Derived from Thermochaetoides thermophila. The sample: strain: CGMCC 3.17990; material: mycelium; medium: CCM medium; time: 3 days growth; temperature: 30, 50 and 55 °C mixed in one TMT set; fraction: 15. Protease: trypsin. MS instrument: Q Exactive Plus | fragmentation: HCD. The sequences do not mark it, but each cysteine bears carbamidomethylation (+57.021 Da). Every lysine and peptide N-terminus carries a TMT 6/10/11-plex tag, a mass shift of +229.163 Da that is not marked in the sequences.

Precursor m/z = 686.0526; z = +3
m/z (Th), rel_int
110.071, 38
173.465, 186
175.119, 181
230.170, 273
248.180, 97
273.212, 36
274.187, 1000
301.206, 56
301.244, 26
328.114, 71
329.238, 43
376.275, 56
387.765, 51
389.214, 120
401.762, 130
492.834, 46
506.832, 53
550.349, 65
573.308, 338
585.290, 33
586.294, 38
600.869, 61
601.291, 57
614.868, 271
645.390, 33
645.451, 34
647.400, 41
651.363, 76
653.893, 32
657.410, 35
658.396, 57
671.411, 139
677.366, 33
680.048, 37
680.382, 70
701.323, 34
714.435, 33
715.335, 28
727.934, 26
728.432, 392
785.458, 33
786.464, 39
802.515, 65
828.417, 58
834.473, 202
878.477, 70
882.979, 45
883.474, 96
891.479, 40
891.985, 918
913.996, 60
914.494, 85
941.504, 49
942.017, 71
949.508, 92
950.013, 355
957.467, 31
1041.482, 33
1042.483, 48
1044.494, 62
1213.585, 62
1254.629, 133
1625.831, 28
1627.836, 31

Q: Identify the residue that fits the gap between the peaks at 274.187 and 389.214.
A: Gap: 115.027 | Match: aspartate (D) | Residue mass: 115.027

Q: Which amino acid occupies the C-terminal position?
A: Arginine, symbol R.

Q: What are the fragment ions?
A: {"y1": 175.12, "y2": 274.19, "y3": 389.21, "y5": 601.29, "y6": 715.34, "y7": 828.42, "y8": 957.47, "y9": 1044.49, "y11": 1254.63, "y14++": 878.48, "b1": 301.21, "b4": 802.52, "b4++": 401.76, "b6++": 506.83, "b7++": 550.35, "b8++": 614.87, "b9++": 671.41, "b10++": 728.43, "b12++": 834.47, "b13++": 891.99, "b13-H2O++": 882.98, "b13-NH3++": 883.47, "a1": 273.21, "parent-H2O+++": 680.05, "parent-NH3+++": 680.38, "int. PDD": 328.11, "tag ion": 230.17}

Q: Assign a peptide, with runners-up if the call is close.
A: ASGKPLSEINPDDVR
Posterior probability: 0.99

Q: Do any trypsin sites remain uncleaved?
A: No.

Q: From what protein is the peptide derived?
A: Membrane-spanning ATPase-like protein (CTHT_0034230, G0S654, Chaetomium thermophilum), residues 345 to 359.

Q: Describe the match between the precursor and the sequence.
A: We calculate m/z 686.0528, so the error is -0.3 ppm.